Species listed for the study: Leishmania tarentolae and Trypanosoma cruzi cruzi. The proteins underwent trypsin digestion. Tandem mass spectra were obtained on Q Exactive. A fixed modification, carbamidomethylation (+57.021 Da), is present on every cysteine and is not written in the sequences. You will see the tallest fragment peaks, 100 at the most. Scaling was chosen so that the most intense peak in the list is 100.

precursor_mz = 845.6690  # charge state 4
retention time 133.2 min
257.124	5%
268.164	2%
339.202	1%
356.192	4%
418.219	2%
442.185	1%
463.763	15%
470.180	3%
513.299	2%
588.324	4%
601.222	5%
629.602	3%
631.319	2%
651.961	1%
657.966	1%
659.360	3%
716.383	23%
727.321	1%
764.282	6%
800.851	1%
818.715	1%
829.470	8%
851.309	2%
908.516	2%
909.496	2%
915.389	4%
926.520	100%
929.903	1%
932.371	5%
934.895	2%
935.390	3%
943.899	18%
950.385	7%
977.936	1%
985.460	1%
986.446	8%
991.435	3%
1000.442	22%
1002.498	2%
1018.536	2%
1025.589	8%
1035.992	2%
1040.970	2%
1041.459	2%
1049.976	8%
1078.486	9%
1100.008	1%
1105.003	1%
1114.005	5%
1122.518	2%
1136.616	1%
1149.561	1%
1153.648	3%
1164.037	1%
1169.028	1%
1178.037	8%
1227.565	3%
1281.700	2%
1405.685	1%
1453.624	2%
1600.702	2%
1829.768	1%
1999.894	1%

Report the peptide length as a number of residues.
Its length is 33 residues.

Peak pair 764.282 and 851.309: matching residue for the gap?
Between the peaks lies a gap of 87.027, matching serine (S), for which the residue mass is 87.032.

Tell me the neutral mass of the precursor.
Applying (m/z − 1.00728) × 4 yields 3378.647 Da.

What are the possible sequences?
GGSMHMYSVKNNFFGGN(deam)GIVGAQVPIGAGLGWR - 0.95

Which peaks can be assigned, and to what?
257.12 internal GAQ
268.16 internal PIG
339.20 internal PIGA
356.19 internal VGAQ
418.22 y3
442.19 a5
463.76 y9²⁺
470.18 b5
513.30 y10²⁺
588.32 y5
601.22 b6
629.60 b18³⁺
659.36 y6
716.38 y7
727.32 b13²⁺
764.28 b7
800.85 b14²⁺
818.72 b24³⁺
829.47 y8
851.31 b8
909.50 y9-NH3
915.39 b17²⁺
926.52 y9
932.37 b9-H2O
934.90 b18-H2O²⁺
935.39 b18-NH3²⁺
943.90 b18²⁺
950.39 b9
991.44 b19-H2O²⁺
1000.44 b19²⁺
1025.59 y10
1040.97 b20-H2O²⁺
1041.46 b20-NH3²⁺
1049.98 b20²⁺
1078.49 b10
1105.00 b22-H2O²⁺
1114.01 b22²⁺
1136.62 y11-NH3
1153.65 y11
1169.03 b23-H2O²⁺
1178.04 b23²⁺
1227.57 b24²⁺
1281.70 y13
1453.62 b13
1600.70 b14
1829.77 b17